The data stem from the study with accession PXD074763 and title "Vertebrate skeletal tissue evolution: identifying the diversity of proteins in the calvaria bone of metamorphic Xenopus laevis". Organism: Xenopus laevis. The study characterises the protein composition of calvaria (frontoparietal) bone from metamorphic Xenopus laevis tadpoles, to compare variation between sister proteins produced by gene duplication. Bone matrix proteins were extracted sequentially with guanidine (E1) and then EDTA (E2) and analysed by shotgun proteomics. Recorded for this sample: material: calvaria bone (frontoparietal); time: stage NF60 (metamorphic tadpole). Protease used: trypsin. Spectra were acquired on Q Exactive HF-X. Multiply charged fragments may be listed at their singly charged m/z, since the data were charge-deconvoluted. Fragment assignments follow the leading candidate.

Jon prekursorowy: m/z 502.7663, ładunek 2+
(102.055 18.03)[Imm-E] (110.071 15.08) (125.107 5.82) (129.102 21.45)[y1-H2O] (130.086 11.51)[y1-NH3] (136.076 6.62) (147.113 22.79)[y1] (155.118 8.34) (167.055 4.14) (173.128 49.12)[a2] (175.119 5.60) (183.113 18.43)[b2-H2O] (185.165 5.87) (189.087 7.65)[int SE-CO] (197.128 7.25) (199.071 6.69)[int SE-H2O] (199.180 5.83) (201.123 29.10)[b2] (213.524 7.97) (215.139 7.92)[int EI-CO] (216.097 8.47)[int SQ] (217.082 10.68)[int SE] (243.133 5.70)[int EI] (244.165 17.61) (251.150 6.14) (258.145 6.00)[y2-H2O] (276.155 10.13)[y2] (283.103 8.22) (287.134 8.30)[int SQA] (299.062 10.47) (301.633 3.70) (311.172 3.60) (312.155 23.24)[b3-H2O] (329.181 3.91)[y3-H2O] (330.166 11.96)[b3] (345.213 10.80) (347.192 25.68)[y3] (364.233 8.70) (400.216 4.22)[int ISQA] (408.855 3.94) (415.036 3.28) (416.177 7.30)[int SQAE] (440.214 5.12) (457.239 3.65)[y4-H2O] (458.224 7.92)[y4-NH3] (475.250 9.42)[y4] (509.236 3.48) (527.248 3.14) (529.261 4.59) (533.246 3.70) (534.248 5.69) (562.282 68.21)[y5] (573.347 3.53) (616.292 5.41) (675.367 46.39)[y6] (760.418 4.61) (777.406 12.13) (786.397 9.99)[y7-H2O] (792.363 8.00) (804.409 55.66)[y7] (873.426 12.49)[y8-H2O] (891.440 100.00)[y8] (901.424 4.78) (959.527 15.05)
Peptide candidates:
1) LSEISQAEK: 99%
PTMs: none; Calculated monoisotopic mass: 1003.5186 Da; Error: -0.5 ppm; Share of listed intensity explained: 73%; Bond coverage: 8 of 8; Species: Xenopus laevis; Order not fixed by the main ion series: none